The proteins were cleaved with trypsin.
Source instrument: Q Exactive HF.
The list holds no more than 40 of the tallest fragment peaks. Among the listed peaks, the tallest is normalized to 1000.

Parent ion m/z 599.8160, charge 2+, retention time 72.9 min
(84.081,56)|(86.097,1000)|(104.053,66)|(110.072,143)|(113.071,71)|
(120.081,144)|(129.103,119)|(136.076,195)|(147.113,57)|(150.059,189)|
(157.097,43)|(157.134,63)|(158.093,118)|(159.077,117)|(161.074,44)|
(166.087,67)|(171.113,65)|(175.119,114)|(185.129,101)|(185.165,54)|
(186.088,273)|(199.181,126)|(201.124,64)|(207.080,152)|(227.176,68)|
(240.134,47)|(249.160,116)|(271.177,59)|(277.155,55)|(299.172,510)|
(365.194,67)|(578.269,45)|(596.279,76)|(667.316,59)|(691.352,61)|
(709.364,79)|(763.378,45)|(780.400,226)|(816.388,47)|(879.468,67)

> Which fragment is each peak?
150.059 y1, 207.080 y2, 365.194 b3, 596.279 b6, 709.364 b7, 780.400 b8, 879.468 b9, 578.269 b6-H2O, 691.352 b7-H2O, 763.378 b8-NH3, 157.134 int. IA-CO, 171.113 int. AV, 185.129 int. IA, 201.124 int. SI, 86.097 immonium L/I, 104.053 immonium M, 110.072 immonium H

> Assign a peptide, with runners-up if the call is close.
LNHSGSIAVIGM, probability 0.99

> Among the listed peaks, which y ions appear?
y1 and y2.